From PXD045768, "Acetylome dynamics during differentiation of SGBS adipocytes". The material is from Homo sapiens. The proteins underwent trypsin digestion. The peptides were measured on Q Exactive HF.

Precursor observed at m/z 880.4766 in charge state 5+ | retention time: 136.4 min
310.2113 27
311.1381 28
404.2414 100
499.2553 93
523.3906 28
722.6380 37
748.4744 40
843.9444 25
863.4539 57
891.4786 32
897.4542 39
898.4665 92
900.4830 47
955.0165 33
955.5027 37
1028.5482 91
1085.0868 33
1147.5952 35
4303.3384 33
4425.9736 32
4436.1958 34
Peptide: FYTEDSPGLKVGPVPVLVMSLLFIASVFMLHIWGKYTRS
Probability correct: 0.60
Next best: n/a
Annotated peaks:
mz,ion
310.21,internal PVL
311.14,b2
843.94,b16^2
891.48,b17-H2O^2
897.45,y7
898.47,y15^2
900.48,b17^2
955.02,y16^2
1028.55,y17^2
1085.09,y18^2
1147.60,y9